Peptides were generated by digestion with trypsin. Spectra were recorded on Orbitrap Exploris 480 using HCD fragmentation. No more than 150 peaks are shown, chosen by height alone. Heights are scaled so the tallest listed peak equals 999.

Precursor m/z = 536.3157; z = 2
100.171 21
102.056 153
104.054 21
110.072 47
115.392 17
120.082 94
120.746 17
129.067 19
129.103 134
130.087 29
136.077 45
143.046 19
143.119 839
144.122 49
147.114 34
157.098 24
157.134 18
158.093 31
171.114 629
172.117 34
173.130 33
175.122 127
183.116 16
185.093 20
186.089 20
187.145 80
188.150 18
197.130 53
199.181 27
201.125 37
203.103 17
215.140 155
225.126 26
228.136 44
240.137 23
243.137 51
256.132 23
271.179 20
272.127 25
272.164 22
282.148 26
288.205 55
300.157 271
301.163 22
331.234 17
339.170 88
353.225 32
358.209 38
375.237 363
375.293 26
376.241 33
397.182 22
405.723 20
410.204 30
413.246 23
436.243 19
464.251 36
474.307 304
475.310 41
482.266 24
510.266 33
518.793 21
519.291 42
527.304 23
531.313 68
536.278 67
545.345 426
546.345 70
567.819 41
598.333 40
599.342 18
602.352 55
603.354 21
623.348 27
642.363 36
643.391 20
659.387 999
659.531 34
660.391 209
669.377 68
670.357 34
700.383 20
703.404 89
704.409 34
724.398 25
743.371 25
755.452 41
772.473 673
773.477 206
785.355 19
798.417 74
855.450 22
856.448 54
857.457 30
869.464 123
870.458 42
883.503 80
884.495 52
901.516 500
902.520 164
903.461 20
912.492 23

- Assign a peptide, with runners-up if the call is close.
  GLELNAVSIR - 99%

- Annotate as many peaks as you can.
  102.06  imm. E
143.12  a2
144.12  a2 13C
158.09  y1-NH3
171.11  b2
172.12  b2 13C
173.13  SI-CO internal
175.12  y1
183.12  SI-H2O internal
186.09  NA internal
201.13  SI internal
215.14  LE-CO internal
225.13  LE-H2O internal
228.14  LN internal
243.14  LE internal
271.18  y2-NH3
272.16  a3
282.15  b3-H2O
288.21  y2
300.16  b3
301.16  b3 13C
358.21  y3-NH3
375.24  y3
376.24  y3 13C
413.25  b4
474.31  y4
475.31  y4 13C
527.30  p-H2O++
545.35  y5
546.35  y5 13C
642.36  y6-NH3
659.39  y6
660.39  y6 13C
755.45  y7-NH3
772.47  y7
773.48  y7 13C
883.50  y8-H2O
884.50  y8-NH3
901.52  y8
902.52  y8 13C

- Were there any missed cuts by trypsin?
  None present.

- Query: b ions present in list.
  b2, b3 and b4.